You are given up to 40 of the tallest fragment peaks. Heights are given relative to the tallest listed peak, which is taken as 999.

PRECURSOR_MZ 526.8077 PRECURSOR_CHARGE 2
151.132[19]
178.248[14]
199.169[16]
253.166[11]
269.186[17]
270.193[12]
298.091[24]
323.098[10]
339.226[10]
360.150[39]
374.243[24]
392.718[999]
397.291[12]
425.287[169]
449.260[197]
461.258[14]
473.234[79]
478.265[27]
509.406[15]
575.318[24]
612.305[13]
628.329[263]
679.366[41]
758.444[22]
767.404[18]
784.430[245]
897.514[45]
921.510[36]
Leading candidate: FILPSSLYL (0.90)
Theoretical neutral mass: 1051.5954 Da
Error: +5.2 ppm
Bond coverage: 3 of 8
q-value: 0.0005
Neutral mass: 1051.601 Da
Order not shown by the fragments: F1-L3, P4-L7
Interpreted peaks:
374.243 → b3
679.366 → y6
758.444 → b7
921.510 → b8

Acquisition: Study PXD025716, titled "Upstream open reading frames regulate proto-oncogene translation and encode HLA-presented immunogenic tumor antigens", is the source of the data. The material is from Homo sapiens. Sample conditions: material: CD34-enriched hematopoietic progenitor cells from mobilized blood; clinical group: benign (no hematological malignancy); extract: HLA class I peptides (W6/32 immunoaffinity); method: nano-LC-MS/MS, Orbitrap Fusion Lumos, CID, positive. Digestion: none; peptides measured without protease treatment. Fragmentation was carried out by CID.